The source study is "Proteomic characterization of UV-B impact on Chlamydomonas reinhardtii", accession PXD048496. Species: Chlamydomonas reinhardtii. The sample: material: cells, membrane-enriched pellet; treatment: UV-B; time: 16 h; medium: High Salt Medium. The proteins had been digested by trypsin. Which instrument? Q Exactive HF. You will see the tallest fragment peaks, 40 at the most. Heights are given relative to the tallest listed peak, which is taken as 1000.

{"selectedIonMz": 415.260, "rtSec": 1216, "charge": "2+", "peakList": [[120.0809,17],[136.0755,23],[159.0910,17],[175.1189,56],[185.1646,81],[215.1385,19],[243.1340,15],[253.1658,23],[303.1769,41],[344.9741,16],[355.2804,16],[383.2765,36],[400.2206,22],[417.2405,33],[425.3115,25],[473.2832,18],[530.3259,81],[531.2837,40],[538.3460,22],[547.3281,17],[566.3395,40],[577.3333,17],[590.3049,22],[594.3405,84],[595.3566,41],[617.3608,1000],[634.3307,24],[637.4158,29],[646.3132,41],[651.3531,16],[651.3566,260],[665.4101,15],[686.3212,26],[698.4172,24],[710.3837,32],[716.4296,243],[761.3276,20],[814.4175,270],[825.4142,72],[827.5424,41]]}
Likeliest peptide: LVSLLER
Estimated confidence: 50%
Lower-ranked matches: IVSIIER 50%
Fragment assignments (top candidate):
y1 175.1189
y3 417.2405
y4 530.3259
y5 617.3608
y6 716.4296
y3-NH3 400.2206
y6-H2O 698.4172
a2 185.1646
internal LE-CO 215.1385
internal LE 243.1340